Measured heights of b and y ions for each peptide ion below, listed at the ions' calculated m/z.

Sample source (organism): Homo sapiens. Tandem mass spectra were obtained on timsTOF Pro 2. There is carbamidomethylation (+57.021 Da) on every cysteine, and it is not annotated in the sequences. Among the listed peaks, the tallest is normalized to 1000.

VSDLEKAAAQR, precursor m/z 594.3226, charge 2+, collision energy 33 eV
[1088.569,205] = y10
[1001.537,564] = y9
[886.510,590] = y8
[885.468,197] = b9
[814.430,504] = b8
[773.426,581] = y7
[743.393,85] = b7
[644.384,632] = y6
[544.261,427] = b5
[516.289,1000] = y5
[445.252,359] = y4
[415.219,778] = b4
[374.215,427] = y3
[302.135,461] = b3

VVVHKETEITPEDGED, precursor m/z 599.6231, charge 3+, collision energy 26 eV
[1136.631,142] = b10
[1035.583,100] = b9
[922.499,219] = b8
[849.397,133] = y15++
[832.412,1000] = b15++
[799.863,130] = y14++
[793.457,70] = b7
[767.891,907] = b14++
[762.279,74] = y7
[739.380,521] = b13++
[692.409,86] = b6
[681.867,521] = b12++
[661.231,375] = y6
[617.346,112] = b11++
[568.819,423] = b10++
[564.178,60] = y5
[518.295,140] = b9++
[461.753,223] = b8++
[435.271,149] = b4
[435.136,207] = y4
[320.109,95] = y3
[298.213,119] = b3
[263.087,119] = y2
[199.144,181] = b2

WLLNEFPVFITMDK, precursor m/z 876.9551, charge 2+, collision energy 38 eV
[1453.740,110] = y12
[1360.730,480] = b11
[1340.656,110] = y11
[1259.682,100] = b10
[1226.613,440] = y10
[1146.598,100] = b9
[1097.570,550] = y9
[950.502,550] = y8
[853.449,250] = y7
[803.409,1000] = b6
[754.380,390] = y6
[656.340,990] = b5
[607.312,380] = y5
[527.298,760] = b4
[494.228,290] = y4
[413.255,330] = b3
[393.180,410] = y3
[300.171,100] = b2

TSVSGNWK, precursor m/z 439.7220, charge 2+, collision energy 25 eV
[777.389,260] = y7
[732.331,50] = b7
[690.357,818] = y6
[591.289,1000] = y5
[546.252,33] = b6
[504.257,258] = y4
[447.235,51] = y3
[375.187,9] = b4
[333.192,146] = y2
[288.155,59] = b3

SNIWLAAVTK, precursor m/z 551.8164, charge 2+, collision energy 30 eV
[1015.594,43] = y9
[956.520,143] = b9
[901.551,457] = y8
[855.472,173] = b8
[788.466,1000] = y7
[756.404,138] = b7
[685.367,67] = b6
[614.330,130] = b5
[602.387,820] = y6
[501.246,264] = b4
[489.303,288] = y5
[418.266,273] = y4
[347.229,186] = y3
[315.166,125] = b3
[248.160,136] = y2
[202.082,154] = b2

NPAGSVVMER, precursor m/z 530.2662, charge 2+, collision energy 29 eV
[945.482,47] = y9
[885.413,101] = b9
[848.429,559] = y8
[777.392,1000] = y7
[720.371,377] = y6
[633.339,531] = y5
[625.330,113] = b7
[534.270,551] = y4
[526.262,88] = b6
[435.202,286] = y3
[427.194,146] = b5
[340.162,154] = b4
[304.162,154] = y2
[283.140,158] = b3
[212.103,197] = b2

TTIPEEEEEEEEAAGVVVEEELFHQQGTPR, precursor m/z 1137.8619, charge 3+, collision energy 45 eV
[1548.699,400] = y27++
[1500.173,537] = y26++
[1435.652,642] = y25++
[1371.130,600] = y24++
[1306.609,610] = y23++
[1242.088,684] = y22++
[1177.567,221] = y21++
[1058.452,726] = b9
[1048.524,221] = y19++
[984.003,800] = y18++
[970.485,432] = y8
[929.410,147] = b8
[823.417,758] = y7
[800.367,432] = b7
[671.331,631] = y11++
[671.325,337] = b6
[542.288,547] = y9++
[542.282,832] = b5
[316.187,1000] = b3

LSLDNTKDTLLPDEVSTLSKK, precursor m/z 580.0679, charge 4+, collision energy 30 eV
[1216.678,77] = y11
[1214.663,221] = b11
[1103.594,512] = y10
[1102.586,152] = y20++
[1101.579,136] = b10
[1006.542,147] = y9
[1002.528,187] = y18++
[988.495,416] = b9
[891.515,144] = y8
[887.993,259] = y16++
[887.447,307] = b8
[837.470,112] = y15++
[827.930,99] = b15++
[778.396,96] = b14++
[773.422,285] = y14++
[762.472,357] = y7
[713.875,149] = b13++
[665.385,173] = y12++
[663.404,613] = y6
[644.325,144] = b6
[608.843,317] = y11++
[607.835,109] = b11++
[576.372,144] = y5
[552.301,1000] = y10++
[551.293,235] = b10++
[543.277,157] = b5
[503.774,123] = y9++
[494.751,163] = b9++
[475.324,248] = y4
[446.261,227] = y8++
[444.227,432] = b8++
[429.234,35] = b4
[381.740,229] = y7++
[362.240,552] = y3
[314.207,99] = b3
[288.689,221] = y5++
[275.208,173] = y2
[201.123,157] = b2